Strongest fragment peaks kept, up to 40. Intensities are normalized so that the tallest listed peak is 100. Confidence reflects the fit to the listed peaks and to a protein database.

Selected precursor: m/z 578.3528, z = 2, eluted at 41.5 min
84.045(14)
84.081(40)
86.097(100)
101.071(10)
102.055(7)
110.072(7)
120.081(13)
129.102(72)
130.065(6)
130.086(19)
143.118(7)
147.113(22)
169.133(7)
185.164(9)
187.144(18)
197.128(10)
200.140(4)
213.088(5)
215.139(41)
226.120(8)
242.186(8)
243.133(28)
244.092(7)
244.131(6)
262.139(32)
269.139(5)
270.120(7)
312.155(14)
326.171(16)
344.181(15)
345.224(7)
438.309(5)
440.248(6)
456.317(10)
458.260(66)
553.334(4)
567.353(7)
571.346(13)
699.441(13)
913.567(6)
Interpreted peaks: 147.113 y1 +K | 262.139 y2 +D | 458.260 y4 +PV | 571.346 y5 +I | 699.441 y6 +K | 913.567 y8 +TI | 243.133 b2 +IE | 344.181 b3 +T | 129.102 y1-H2O | 130.086 y1-NH3 | 244.131 y2-H2O | 440.248 y4-H2O | 553.334 y5-H2O | 326.171 b3-H2O | 567.353 b5-H2O | 215.139 a2 | 169.133 PV-CO internal | 197.128 PV internal | 242.186 IK internal | 312.155 PVD internal | 438.309 KIPV internal | 456.317 TIKI internal | 84.045 E-H2O immonium | 84.081 K-NH3 immonium | 86.097 L/I immonium | 102.055 E immonium
Best hit: IETIKIPVDK
ID confidence: 0.99
Precursor mass error: -0.0 ppm | Explained intensity: 84% | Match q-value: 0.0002 | Neutral mass: 1154.691 Da | Order not shown by the fragments: I1-E2, P7-V8

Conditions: The sample material stems from Hyphomicrobium sp. MC8b. Digestion was done with trypsin. Run on Q Exactive HF.